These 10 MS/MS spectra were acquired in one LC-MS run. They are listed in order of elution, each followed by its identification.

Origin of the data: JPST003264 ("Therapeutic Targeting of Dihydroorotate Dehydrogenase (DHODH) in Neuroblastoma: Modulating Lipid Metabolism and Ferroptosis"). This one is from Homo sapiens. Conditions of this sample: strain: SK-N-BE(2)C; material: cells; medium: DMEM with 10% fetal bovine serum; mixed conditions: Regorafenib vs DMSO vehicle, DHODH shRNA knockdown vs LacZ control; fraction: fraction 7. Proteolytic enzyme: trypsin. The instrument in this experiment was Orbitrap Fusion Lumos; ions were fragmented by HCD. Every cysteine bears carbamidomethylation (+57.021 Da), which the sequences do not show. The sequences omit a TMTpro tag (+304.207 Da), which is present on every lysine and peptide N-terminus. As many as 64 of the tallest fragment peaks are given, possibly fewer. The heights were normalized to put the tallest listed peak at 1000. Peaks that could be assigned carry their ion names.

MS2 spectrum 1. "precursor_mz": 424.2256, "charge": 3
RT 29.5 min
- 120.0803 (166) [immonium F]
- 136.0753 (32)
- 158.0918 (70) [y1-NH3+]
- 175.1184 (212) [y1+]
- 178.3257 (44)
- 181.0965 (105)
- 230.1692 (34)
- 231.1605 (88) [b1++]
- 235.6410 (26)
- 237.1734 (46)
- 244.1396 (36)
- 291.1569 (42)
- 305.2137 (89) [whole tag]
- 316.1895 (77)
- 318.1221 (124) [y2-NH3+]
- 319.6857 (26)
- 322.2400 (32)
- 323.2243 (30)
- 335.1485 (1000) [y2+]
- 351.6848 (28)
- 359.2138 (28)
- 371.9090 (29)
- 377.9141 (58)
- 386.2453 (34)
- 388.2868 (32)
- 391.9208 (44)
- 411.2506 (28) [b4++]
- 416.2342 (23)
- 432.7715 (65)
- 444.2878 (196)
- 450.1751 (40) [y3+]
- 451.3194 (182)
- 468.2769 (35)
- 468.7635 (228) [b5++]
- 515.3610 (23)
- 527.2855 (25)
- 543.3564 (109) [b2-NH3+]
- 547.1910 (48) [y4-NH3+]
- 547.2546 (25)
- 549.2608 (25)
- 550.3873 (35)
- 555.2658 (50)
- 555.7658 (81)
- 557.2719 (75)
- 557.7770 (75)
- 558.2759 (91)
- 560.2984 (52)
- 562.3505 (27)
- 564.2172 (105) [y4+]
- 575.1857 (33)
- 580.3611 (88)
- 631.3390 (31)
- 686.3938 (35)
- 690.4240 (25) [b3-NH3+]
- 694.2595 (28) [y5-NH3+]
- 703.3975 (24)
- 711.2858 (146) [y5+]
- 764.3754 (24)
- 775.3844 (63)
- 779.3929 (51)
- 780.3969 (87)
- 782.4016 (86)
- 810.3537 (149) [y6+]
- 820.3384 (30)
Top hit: RVFNDCR
Estimated confidence: 99%

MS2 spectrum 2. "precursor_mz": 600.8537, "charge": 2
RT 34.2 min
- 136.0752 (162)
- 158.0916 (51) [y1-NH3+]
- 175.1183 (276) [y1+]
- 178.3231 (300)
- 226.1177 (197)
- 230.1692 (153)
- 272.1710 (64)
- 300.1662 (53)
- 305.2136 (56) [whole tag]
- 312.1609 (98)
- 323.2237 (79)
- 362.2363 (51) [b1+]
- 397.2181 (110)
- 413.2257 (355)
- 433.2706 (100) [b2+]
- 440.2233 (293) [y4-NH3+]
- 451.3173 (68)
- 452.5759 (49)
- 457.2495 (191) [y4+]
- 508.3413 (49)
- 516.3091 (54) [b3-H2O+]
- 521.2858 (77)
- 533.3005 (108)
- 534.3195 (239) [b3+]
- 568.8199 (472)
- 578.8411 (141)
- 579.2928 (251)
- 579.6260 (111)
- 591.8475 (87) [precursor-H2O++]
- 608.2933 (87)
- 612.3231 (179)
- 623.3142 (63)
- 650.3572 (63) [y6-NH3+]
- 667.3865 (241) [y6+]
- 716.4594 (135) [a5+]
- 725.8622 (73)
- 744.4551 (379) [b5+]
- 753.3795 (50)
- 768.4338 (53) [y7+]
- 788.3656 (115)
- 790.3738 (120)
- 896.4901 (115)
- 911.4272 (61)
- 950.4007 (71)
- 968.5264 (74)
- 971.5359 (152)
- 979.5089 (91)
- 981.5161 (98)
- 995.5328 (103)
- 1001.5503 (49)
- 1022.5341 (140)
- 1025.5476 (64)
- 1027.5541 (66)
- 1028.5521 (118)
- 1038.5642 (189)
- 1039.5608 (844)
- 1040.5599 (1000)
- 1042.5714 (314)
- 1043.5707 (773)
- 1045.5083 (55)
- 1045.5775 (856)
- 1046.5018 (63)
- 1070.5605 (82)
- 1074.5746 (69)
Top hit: GATPLPQGR
Estimated confidence: 99%

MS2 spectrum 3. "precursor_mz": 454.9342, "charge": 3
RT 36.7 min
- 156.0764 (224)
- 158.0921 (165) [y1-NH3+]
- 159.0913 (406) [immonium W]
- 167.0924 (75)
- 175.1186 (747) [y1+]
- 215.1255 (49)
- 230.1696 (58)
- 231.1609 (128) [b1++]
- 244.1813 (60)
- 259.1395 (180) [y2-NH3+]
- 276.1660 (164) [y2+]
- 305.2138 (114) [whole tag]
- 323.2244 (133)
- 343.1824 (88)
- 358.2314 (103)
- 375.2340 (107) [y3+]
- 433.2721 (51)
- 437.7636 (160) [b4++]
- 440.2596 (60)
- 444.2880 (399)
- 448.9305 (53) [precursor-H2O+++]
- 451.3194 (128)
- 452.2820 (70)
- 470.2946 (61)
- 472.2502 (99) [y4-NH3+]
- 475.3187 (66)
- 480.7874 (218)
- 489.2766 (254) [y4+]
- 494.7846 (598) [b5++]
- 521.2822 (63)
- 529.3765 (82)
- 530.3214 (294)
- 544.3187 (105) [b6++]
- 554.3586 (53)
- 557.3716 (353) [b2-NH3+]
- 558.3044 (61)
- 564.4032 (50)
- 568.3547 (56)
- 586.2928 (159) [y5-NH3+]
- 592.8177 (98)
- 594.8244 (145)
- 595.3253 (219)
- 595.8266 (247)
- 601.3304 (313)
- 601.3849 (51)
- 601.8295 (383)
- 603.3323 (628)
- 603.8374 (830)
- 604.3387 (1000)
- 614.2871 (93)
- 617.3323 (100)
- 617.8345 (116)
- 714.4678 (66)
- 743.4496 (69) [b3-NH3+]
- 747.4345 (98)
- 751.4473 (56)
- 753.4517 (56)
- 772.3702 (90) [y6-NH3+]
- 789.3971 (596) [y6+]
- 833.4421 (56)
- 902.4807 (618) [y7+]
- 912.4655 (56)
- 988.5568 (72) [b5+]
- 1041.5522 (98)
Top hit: RIWNNVTR
Estimated confidence: 99%

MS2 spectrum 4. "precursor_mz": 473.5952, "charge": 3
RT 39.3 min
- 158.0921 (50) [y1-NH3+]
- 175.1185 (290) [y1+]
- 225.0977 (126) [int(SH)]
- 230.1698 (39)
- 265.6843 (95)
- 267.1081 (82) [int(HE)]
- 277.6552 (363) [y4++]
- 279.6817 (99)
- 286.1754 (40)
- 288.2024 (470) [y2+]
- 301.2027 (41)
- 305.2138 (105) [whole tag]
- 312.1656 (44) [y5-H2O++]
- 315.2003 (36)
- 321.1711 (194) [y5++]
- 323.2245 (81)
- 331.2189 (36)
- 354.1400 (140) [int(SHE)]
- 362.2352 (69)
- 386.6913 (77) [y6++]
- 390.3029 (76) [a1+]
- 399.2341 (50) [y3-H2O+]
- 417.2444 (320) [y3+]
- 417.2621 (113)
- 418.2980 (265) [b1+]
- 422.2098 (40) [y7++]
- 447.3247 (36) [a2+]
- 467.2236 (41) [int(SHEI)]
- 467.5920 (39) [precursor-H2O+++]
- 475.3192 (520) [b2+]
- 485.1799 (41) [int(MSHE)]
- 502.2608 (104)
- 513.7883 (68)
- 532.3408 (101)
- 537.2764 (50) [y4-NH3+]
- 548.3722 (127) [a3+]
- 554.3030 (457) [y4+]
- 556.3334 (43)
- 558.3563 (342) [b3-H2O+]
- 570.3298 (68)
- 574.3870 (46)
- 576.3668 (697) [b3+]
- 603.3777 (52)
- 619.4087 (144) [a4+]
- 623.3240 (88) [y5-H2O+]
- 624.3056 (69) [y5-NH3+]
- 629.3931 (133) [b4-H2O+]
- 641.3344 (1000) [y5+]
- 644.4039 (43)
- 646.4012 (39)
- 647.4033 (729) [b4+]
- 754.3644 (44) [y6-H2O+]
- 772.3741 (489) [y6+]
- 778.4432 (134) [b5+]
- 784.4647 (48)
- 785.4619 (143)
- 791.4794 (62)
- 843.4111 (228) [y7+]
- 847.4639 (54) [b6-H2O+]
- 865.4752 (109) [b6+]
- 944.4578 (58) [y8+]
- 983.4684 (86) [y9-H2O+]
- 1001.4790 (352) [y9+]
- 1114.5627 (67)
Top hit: LGTAMSHEIR
Estimated confidence: 99%

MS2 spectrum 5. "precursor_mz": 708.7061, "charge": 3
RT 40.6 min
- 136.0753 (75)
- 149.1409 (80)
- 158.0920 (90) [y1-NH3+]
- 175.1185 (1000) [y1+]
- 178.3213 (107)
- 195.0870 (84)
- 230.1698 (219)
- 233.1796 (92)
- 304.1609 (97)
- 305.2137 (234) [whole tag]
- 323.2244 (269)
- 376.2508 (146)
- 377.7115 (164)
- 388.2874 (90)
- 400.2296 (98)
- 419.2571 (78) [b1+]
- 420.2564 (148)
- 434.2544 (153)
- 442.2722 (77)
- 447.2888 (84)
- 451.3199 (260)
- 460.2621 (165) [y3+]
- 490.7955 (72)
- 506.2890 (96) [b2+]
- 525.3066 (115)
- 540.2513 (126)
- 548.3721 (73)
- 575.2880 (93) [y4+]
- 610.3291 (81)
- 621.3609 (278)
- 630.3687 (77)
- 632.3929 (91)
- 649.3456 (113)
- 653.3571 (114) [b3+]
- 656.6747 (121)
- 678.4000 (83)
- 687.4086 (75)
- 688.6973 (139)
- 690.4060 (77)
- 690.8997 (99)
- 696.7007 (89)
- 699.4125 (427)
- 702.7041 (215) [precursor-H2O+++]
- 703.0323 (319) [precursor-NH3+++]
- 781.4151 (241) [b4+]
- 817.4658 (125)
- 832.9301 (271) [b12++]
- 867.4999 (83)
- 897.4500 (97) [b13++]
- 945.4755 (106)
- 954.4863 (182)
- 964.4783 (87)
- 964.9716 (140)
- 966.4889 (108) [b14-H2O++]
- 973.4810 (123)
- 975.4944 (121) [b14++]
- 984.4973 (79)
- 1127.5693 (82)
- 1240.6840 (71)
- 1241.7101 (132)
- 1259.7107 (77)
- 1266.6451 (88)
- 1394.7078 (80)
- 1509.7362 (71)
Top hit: NSFQPISSLRDDERR
Estimated confidence: 99%

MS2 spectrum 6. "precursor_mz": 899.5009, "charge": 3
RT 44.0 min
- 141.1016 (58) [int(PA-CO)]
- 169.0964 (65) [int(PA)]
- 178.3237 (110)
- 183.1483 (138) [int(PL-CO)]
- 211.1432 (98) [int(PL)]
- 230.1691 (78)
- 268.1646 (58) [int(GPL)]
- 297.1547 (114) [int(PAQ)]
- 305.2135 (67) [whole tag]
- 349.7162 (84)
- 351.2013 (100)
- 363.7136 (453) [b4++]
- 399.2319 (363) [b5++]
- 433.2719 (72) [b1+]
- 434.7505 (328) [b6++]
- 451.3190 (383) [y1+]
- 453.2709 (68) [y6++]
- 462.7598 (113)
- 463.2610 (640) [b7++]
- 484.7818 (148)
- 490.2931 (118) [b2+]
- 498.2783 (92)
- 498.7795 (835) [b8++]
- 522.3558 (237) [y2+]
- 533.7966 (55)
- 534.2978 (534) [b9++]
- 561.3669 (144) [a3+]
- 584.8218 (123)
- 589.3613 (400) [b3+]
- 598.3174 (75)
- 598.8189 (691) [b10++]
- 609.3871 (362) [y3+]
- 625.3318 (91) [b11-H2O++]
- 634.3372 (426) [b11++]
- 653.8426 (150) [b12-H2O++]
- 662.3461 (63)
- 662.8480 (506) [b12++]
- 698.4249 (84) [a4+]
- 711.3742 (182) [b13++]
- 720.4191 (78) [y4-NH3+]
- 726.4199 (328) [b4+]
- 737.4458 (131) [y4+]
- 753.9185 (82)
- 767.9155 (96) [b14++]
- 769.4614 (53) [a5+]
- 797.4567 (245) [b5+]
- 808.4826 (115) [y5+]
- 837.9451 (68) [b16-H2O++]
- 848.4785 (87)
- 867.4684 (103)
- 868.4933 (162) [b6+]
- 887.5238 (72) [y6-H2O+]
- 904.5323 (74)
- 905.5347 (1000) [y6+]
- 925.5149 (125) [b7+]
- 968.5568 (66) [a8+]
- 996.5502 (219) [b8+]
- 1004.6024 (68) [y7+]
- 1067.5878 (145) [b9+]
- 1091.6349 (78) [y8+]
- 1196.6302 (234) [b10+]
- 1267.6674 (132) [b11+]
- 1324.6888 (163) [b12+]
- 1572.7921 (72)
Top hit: QGVHAAGAAEAGPLASVPAQSAK
Estimated confidence: 99%

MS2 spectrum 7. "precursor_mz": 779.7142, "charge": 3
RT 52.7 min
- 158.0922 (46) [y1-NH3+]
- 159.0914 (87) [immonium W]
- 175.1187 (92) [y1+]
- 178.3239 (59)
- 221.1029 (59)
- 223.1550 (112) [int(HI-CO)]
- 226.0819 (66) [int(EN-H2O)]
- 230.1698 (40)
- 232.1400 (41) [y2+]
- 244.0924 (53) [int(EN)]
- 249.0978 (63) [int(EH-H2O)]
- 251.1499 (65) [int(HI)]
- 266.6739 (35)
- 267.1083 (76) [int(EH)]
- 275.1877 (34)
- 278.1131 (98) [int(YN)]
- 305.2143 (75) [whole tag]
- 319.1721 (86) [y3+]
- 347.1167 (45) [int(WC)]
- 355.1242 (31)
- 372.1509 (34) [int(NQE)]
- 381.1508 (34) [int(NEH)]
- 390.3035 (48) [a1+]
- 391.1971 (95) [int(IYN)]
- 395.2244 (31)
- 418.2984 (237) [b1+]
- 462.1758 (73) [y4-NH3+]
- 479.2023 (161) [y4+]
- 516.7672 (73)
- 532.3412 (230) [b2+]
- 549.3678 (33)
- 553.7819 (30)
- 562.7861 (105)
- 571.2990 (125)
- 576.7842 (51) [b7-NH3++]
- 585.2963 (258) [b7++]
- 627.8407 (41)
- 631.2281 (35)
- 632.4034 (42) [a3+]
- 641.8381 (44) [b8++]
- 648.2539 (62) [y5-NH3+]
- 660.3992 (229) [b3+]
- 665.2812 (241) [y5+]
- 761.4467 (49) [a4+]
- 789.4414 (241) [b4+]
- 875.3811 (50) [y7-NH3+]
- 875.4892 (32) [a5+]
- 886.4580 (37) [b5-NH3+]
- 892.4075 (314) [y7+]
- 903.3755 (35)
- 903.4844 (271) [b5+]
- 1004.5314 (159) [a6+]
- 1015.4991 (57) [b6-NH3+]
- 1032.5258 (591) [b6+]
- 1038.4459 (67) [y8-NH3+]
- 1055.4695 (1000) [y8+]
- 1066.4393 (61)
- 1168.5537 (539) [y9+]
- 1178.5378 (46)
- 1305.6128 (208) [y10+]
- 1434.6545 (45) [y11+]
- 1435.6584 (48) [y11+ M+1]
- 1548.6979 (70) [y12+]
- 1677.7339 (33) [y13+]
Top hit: LNQENEHIYNLWCSGR
Estimated confidence: 99%

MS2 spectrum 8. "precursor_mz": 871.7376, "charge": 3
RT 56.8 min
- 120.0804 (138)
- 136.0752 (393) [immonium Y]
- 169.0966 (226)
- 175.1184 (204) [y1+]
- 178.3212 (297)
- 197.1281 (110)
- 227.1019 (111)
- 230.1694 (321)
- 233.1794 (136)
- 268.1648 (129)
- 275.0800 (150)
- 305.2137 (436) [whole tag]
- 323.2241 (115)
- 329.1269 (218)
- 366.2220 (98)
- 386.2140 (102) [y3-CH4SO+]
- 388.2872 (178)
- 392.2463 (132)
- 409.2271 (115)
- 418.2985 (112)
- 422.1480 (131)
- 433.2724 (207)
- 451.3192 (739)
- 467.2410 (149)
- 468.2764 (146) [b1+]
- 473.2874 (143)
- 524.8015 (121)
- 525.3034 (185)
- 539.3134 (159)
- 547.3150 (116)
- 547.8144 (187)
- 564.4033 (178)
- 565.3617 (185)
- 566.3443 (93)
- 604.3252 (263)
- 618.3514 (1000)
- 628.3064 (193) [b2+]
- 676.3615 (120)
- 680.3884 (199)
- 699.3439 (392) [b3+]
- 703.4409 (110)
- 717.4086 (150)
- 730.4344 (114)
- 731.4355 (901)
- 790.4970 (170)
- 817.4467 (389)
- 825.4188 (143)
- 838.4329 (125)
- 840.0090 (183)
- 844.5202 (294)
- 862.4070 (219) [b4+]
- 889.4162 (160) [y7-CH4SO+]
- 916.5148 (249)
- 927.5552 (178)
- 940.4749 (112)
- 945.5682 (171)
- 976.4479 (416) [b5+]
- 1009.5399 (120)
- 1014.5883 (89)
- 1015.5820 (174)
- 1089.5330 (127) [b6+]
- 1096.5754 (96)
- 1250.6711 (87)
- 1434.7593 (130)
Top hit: YCAYNIGDQSAINELM[Oxidation]QM[Oxidation]R
Estimated confidence: 90%

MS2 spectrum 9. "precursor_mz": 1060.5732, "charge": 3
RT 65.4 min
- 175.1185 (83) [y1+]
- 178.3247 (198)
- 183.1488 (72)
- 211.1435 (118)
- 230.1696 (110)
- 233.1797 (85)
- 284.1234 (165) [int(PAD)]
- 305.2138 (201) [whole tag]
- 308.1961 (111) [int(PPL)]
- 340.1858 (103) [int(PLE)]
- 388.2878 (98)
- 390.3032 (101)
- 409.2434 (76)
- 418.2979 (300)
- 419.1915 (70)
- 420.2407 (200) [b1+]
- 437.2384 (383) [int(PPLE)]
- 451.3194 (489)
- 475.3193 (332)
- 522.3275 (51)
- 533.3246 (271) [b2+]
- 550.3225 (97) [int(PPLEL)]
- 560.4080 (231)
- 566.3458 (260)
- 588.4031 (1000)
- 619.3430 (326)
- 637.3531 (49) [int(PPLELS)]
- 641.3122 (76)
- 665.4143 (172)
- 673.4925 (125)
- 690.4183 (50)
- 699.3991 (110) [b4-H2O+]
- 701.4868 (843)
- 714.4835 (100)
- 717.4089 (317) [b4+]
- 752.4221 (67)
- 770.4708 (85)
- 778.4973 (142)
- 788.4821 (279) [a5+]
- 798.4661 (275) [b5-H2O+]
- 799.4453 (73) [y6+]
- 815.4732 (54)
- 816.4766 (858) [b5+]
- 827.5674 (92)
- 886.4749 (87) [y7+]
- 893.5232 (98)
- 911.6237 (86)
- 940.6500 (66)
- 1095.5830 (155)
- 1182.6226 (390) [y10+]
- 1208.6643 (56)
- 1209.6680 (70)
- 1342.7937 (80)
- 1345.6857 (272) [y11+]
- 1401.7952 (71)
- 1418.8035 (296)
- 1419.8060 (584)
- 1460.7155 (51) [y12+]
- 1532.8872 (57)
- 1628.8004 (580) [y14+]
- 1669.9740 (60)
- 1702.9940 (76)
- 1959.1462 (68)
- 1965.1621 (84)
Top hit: DLPSVPPLELSVPADYPAQSPLWIDR
Estimated confidence: 90%

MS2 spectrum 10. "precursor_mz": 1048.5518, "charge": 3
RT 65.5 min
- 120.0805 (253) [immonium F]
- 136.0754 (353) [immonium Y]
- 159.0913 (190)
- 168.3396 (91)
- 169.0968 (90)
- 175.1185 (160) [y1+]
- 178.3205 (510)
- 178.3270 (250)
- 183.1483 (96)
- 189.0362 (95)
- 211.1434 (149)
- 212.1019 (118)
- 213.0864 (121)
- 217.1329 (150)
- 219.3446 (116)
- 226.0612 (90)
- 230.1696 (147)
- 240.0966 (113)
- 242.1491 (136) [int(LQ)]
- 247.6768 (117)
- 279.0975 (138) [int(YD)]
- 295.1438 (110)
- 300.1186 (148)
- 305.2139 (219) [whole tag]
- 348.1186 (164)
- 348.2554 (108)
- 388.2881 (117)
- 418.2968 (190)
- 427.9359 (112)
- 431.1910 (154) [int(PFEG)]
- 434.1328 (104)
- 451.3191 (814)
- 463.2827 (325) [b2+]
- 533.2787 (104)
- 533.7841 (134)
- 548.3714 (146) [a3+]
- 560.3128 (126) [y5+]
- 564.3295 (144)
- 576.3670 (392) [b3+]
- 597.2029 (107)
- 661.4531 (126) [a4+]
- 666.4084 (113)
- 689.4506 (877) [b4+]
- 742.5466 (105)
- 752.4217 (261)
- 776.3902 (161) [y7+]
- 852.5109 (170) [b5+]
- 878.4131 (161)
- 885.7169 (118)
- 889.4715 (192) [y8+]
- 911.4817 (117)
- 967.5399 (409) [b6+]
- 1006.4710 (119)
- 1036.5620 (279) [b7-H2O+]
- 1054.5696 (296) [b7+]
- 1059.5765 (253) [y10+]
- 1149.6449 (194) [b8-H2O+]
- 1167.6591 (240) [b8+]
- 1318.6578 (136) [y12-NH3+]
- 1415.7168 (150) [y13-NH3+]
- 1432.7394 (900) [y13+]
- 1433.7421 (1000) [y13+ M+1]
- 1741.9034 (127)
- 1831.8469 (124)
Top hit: SALLYDSLQTESVPFEGLLSEGNTIR
Estimated confidence: 99%